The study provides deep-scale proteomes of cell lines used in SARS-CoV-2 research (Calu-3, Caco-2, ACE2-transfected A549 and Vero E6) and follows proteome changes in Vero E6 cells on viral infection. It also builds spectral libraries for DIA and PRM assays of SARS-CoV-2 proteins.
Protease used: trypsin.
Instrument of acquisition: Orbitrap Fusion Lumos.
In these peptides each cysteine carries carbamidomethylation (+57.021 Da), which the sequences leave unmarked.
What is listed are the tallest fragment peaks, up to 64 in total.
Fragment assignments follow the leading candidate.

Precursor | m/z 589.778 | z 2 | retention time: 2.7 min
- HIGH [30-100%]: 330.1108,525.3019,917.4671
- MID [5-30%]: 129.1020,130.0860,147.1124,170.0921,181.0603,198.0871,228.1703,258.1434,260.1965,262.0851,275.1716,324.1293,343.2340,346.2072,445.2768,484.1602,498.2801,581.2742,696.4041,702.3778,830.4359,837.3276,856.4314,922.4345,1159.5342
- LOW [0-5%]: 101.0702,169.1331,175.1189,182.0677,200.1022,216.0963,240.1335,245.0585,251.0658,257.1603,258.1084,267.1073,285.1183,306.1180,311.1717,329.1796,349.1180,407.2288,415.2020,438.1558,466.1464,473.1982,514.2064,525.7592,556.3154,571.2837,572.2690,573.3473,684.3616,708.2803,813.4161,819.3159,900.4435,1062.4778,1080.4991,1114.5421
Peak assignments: y1 (147.1124); y2 (275.1716); y3 (346.2072); y4 (445.2768); y6 (702.3778); y7 (830.4359); y8 (917.4671); b2 (262.0851); b3 (349.1180); y1-H2O (129.1020); y1-NH3 (130.0860); y2-H2O (257.1603); y2-NH3 (258.1434); y3-NH3 (329.1796); y6-H2O (684.3616); y7-NH3 (813.4161); y8-NH3 (900.4435); b2-CH4SO (198.0871); b2-NH3 (245.0585); b3-CH4SO (285.1183); SQEQ internal (473.1982); immonium Q (101.0702)
Sequence: NM(+15.99)SQEQVAQK
How sure: confident, 99%
Chemical formula: C46H79N15O19S; Share of listed intensity explained: 36%; Neutral mass: 1177.541 Da